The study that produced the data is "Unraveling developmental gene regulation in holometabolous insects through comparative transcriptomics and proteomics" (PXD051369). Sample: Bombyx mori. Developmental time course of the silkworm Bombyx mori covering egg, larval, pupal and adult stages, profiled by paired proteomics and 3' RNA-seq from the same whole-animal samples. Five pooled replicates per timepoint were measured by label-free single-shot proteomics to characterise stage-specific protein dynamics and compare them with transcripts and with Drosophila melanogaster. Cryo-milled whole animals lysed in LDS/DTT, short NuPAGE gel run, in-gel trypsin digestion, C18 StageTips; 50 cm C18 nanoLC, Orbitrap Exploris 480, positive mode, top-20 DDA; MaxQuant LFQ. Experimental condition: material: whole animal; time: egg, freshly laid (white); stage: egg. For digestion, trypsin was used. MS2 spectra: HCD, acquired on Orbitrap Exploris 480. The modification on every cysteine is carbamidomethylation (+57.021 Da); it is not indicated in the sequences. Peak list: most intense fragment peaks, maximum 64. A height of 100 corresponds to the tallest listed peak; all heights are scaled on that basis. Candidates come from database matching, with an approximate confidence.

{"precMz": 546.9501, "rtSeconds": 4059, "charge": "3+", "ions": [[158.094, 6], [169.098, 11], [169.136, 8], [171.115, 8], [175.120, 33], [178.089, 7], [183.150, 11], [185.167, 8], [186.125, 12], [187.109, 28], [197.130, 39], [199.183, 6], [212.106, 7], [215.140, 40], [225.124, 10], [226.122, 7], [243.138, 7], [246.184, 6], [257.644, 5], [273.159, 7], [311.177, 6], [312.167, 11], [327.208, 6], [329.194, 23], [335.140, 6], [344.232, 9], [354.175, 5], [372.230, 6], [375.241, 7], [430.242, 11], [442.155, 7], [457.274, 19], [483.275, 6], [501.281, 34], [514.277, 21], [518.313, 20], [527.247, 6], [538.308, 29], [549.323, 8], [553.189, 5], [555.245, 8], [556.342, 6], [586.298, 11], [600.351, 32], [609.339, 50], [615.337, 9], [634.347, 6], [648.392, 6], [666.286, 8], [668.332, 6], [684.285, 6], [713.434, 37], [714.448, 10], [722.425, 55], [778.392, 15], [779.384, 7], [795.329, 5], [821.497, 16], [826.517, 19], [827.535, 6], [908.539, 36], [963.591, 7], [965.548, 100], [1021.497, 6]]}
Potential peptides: {"ELESGCHLLVATPGR": 0.99}
Mods: only the fixed ones
Calculated monoisotopic mass: 1637.8195 Da
Precursor error: +5.4 ppm
Share of listed intensity explained: 31%
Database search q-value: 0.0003
Neutral mass: 1637.828 Da
Residues whose order the peaks leave open: E1-L2, S4-C6, P13-G14
Annotated peaks: 158.09 y1-NH3, 175.12 y1, 215.14 a2, 225.12 b2-H2O, 243.14 b2, 312.17 y3-NH3, 329.19 y3, 354.18 b3-H2O, 430.24 y4, 442.16 internal SGCH, 483.28 y5-H2O, 501.28 y5, 600.35 y6, 634.35 y12++, 713.43 y7, 826.52 y8, 963.59 y9, 1021.50 b9-H2O